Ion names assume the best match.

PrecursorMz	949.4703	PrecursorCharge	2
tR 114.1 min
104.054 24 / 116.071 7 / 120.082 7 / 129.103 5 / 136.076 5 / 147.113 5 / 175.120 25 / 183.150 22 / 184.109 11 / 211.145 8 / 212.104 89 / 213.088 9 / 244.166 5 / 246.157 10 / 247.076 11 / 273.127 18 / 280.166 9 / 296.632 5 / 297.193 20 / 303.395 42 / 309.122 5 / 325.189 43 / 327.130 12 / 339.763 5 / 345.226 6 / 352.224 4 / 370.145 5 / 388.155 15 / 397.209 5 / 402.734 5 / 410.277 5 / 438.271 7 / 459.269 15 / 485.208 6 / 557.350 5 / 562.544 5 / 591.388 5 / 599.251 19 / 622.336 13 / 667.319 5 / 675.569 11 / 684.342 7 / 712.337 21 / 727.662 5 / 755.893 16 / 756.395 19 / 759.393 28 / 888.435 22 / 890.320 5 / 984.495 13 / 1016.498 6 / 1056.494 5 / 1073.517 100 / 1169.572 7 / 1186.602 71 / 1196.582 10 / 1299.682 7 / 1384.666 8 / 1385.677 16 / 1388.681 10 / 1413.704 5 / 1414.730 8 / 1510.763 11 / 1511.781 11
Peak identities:
104.054 immonium M
136.076 immonium Y
175.120 y1
184.109 PN-CO internal
212.104 PN internal
213.088 DP internal
246.157 y2
247.076 MD internal
273.127 b2
325.189 PNI internal
327.130 DPN internal
345.226 y3
370.145 b3-H2O
388.155 b3
438.271 PNII internal
459.269 y4
485.208 b4
599.251 b5
622.336 y5
684.342 a6
712.337 b6
755.893 y13^2
756.395 y13^2 13C
759.393 y6
888.435 y7
1016.498 y8
1056.494 y9-NH3
1073.517 y9
1169.572 y10-NH3
1186.602 y10
1299.682 y11
Proposed peptide: [+27.9949]-IMDPNIIGQEHYNVAR (probable)
Formula: C82H128N24O26S
Measured neutral mass: 1896.926 Da
Order taken from the database: I1-M2

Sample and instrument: Source organism: Drosophila melanogaster. Digestion was done with trypsin. Note that fragmentation was by HCD.